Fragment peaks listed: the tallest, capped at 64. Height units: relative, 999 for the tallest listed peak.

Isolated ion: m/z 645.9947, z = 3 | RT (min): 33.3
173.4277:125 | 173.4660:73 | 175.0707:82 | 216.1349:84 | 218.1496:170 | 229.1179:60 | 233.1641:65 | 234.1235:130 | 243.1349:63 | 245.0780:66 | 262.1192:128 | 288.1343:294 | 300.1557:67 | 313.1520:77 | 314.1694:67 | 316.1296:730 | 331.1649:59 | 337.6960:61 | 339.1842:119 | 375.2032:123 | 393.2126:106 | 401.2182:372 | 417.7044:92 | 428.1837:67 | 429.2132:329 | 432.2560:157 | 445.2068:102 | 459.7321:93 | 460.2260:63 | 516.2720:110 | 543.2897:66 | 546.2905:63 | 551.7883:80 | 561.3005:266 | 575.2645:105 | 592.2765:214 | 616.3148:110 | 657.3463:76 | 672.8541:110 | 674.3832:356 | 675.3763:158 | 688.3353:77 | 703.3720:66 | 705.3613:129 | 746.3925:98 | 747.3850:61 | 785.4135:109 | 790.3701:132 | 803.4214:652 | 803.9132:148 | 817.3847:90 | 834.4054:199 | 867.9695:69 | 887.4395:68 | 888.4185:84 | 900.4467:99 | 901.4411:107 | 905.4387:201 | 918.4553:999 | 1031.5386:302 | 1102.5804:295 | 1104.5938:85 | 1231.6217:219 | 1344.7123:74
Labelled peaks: 432.2560 is y3; 561.3005 is y4; 674.3832 is y5; 337.6960 is y5^2; 803.4214 is y6; 918.4553 is y7; 459.7321 is y7^2; 1031.5386 is y8; 516.2720 is y8^2; 1102.5804 is y9; 551.7883 is y9^2; 1231.6217 is y10; 616.3148 is y10^2; 1344.7123 is y11; 672.8541 is y11^2; 746.3925 is y12^2; 331.1649 is b3; 445.2068 is b4; 592.2765 is b5; 705.3613 is b6; 834.4054 is b7; 417.7044 is b7^2; 905.4387 is b8; 688.3353 is b12^2; 543.2897 is y4-H2O; 657.3463 is y5-NH3; 785.4135 is y6-H2O; 393.2126 is y6-H2O^2; 900.4467 is y7-H2O; 901.4411 is y7-NH3; 313.1520 is b3-H2O; 428.1837 is b4-NH3; 817.3847 is b7-NH3; 887.4395 is b8-H2O; 888.4185 is b8-NH3; 175.0707 is a2; 216.1349 is int(SK); 229.1179 is int(LD); 234.1235 is int(NF-CO); 243.1349 is int(LE); 245.0780 is int(DE); 262.1192 is int(NF); 300.1557 is int(ALD); 314.1694 is int(LEA); 375.2032 is int(NFL)
Ranked matches: {"DSKNFLEALDELEREK": "secure, 99%"}
Theoretical neutral mass: 1934.9585 Da; Error: +1.9 ppm; Matched intensity: 68%; Bonds covered: 11 of 15; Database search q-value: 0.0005; Organism: Fusobacterium nucleatum; Order not fixed by the main ion series: D1-K3, R14-K16

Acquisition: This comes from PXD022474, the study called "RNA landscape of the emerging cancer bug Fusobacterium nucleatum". Organism(s): Fusobacterium nucleatum subsp. nucleatum ATCC 23726. Experimental condition: strain: ATCC 23726. The protease used was trypsin. Data were collected with HCD fragmentation on Orbitrap Fusion.